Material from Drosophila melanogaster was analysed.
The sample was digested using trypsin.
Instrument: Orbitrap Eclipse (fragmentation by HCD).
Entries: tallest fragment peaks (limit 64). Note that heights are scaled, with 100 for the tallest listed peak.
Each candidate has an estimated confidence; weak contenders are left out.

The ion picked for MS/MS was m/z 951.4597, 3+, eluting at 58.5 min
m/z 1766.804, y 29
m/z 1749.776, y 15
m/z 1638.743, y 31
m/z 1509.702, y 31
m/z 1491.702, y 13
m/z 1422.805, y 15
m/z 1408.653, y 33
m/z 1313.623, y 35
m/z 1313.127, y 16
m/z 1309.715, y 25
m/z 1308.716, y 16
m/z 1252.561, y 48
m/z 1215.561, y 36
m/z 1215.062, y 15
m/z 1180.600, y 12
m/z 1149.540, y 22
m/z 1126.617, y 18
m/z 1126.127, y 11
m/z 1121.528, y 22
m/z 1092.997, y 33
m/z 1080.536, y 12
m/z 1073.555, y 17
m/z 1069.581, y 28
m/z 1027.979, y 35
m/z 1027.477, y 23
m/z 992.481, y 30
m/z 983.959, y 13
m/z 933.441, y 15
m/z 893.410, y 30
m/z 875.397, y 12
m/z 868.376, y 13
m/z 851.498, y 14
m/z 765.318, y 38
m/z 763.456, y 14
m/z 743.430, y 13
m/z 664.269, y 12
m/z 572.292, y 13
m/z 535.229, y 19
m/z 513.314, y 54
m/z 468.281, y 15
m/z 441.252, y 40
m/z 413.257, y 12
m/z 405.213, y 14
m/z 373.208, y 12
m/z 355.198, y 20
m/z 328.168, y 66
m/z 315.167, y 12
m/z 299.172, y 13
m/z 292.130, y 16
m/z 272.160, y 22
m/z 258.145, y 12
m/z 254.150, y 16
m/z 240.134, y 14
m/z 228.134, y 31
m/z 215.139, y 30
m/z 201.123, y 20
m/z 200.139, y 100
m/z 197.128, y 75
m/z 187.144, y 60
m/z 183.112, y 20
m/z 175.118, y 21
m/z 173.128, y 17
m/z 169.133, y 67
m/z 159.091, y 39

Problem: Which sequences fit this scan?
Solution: NIPVMLMSTVQETGVMEVKTEAC[Carbamidomethyl]ER, probability 99%

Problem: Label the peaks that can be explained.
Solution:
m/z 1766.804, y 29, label y15
m/z 1749.776, y 15, label y15-NH3
m/z 1638.743, y 31, label y14
m/z 1509.702, y 31, label y13
m/z 1491.702, y 13, label y13-H2O
m/z 1422.805, y 15, label unassigned
m/z 1408.653, y 33, label y12
m/z 1313.623, y 35, label y23++ isotope
m/z 1313.127, y 16, label y23++
m/z 1309.715, y 25, label unassigned
m/z 1308.716, y 16, label unassigned
m/z 1252.561, y 48, label y10
m/z 1215.561, y 36, label y21++ isotope
m/z 1215.062, y 15, label y21++
m/z 1180.600, y 12, label unassigned
m/z 1149.540, y 22, label y20++
m/z 1126.617, y 18, label unassigned
m/z 1126.127, y 11, label unassigned
m/z 1121.528, y 22, label y9
m/z 1092.997, y 33, label y19++
m/z 1080.536, y 12, label unassigned
m/z 1073.555, y 17, label unassigned
m/z 1069.581, y 28, label unassigned
m/z 1027.979, y 35, label y18++ isotope
m/z 1027.477, y 23, label y18++
m/z 992.481, y 30, label y8
m/z 983.959, y 13, label y17++
m/z 933.441, y 15, label y16++
m/z 893.410, y 30, label y7
m/z 875.397, y 12, label y7-H2O
m/z 868.376, y 13, label unassigned
m/z 851.498, y 14, label unassigned
m/z 765.318, y 38, label y6
m/z 763.456, y 14, label unassigned
m/z 743.430, y 13, label unassigned
m/z 664.269, y 12, label y5
m/z 572.292, y 13, label int(PVMLM)
m/z 535.229, y 19, label y4
m/z 513.314, y 54, label unassigned
m/z 468.281, y 15, label unassigned
m/z 441.252, y 40, label int(IPVM)
m/z 413.257, y 12, label unassigned
m/z 405.213, y 14, label unassigned
m/z 373.208, y 12, label unassigned
m/z 355.198, y 20, label unassigned
m/z 328.168, y 66, label int(PVM)
m/z 315.167, y 12, label unassigned
m/z 299.172, y 13, label unassigned
m/z 292.130, y 16, label unassigned
m/z 272.160, y 22, label unassigned
m/z 258.145, y 12, label int(TGV)
m/z 254.150, y 16, label unassigned
m/z 240.134, y 14, label int(TGV-H2O)
m/z 228.134, y 31, label b2
m/z 215.139, y 30, label unassigned
m/z 201.123, y 20, label unassigned
m/z 200.139, y 100, label a2
m/z 197.128, y 75, label unassigned
m/z 187.144, y 60, label unassigned
m/z 183.112, y 20, label unassigned
m/z 175.118, y 21, label y1
m/z 173.128, y 17, label unassigned
m/z 169.133, y 67, label unassigned
m/z 159.091, y 39, label unassigned